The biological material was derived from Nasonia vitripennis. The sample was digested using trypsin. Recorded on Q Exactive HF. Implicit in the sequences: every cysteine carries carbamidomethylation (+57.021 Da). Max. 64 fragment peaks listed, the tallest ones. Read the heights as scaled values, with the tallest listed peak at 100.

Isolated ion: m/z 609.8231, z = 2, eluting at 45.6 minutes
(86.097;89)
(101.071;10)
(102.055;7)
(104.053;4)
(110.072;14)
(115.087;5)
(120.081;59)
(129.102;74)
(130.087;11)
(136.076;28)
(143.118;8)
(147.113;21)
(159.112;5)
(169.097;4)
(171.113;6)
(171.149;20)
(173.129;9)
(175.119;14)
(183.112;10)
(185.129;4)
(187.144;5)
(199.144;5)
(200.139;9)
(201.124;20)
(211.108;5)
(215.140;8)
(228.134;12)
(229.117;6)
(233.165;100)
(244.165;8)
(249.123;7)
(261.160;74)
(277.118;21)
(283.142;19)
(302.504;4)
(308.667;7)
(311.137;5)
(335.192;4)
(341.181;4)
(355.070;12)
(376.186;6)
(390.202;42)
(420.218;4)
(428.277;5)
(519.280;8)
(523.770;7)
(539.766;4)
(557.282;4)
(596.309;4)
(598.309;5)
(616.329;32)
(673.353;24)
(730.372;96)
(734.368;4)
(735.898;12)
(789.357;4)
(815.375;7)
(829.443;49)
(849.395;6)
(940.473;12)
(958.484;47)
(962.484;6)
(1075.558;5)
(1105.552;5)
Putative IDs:
1. LFEVGGPPSSTK: 99%
Formula: C55H87N13O18
Monoisotopic mass: 1217.6292 Da
Precursor error: +2.0 ppm
Share of listed intensity explained: 73%
Cleavages seen: 9 of 11
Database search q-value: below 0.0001
Protein match: Serine/threonine-protein phosphatase (100118015, A0A7M7IWT6)
Measured neutral mass: 1217.632 Da
Order not fixed by the main ion series: P8-S9, S10-T11
Explained peaks: 86.10 imm(L/I), 102.06 imm(E), 120.08 imm(F), 129.10 y(1)-18, 130.09 y(1)-17, 147.11 y(1), 201.12 internal EV-28, 211.11 internal EV-18, 229.12 internal EV, 233.17 a(2), 249.12 internal FE-28, 261.16 b(2), 277.12 internal FE, 308.67 y(6)^2, 335.19 y(3), 376.19 internal FEV, 390.20 b(3), 519.28 y(5), 616.33 y(6), 673.35 y(7), 730.37 y(8), 829.44 y(9), 940.47 y(10)-18, 958.48 y(10), 1105.55 y(11)